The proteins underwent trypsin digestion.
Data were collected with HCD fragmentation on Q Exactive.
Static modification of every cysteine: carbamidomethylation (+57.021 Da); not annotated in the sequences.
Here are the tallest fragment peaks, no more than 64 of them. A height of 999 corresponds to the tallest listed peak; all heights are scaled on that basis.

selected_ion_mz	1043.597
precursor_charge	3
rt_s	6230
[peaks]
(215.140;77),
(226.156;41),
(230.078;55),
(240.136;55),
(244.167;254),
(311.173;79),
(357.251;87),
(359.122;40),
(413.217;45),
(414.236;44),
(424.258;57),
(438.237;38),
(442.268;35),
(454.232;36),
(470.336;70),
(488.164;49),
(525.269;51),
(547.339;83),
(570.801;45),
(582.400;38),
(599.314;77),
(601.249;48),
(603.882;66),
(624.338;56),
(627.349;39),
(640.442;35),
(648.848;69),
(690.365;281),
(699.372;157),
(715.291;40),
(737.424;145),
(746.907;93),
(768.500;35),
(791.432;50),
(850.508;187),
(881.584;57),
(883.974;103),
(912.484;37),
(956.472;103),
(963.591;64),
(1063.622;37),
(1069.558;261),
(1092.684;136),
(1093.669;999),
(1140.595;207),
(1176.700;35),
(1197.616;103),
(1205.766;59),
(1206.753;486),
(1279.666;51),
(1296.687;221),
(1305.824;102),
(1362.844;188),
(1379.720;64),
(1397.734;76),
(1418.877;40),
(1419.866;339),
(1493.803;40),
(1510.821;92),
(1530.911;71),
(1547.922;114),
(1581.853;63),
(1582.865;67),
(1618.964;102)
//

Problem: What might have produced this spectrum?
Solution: NDEELNKLLAGVTIAQGGVLPN(+0.98)IQAVLLPK - 0.98

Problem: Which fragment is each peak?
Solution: 215.140 is int(TI), 226.156 is y(2)-H2O+, 230.078 is b(2)+, 244.167 is y(2)+, 357.251 is y(3)+, 359.122 is b(3)+, 414.236 is int(TIAQ), 454.232 is int(PN(+0.98)IQ), 470.336 is y(4)+, 488.164 is b(4)+, 525.269 is int(PN(+0.98)IQA), 547.339 is y(10)++, 570.801 is b(10)++, 599.314 is b(11)++, 601.249 is b(5)+, 603.882 is y(11)++, 624.338 is int(PN(+0.98)IQAV), 640.442 is y(6)+, 648.848 is b(12)++, 690.365 is b(13)-H2O++, 699.372 is b(13)++, 715.291 is b(6)+, 746.907 is b(14)-H2O++, 768.500 is y(7)+, 791.432 is b(15)++, 881.584 is y(8)+, 883.974 is b(17)++, 912.484 is b(18)++, 956.472 is b(8)+, 1069.558 is b(9)+, 1093.669 is y(10)+, 1140.595 is b(10)+, 1197.616 is b(11)+, 1206.753 is y(11)+, 1279.666 is b(12)-NH3+, 1296.687 is b(12)+, 1305.824 is y(12)+, 1362.844 is y(13)+, 1379.720 is b(13)-H2O+, 1397.734 is b(13)+, 1419.866 is y(14)+, 1493.803 is b(14)-NH3+, 1510.821 is b(14)+, 1530.911 is y(15)-NH3+, 1547.922 is y(15)+, 1581.853 is b(15)+, 1582.865 is b(15)+ iso1, 1618.964 is y(16)+

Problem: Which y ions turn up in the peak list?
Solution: y2, y3, y4, y6, y7, y8, y10, y11, y12, y13, y14, y15 and y16.

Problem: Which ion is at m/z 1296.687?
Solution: The ion at m/z 1296.687 is b(12)+, corresponding to the first 12 residues (NDEELNKLLAGV), charge 1+.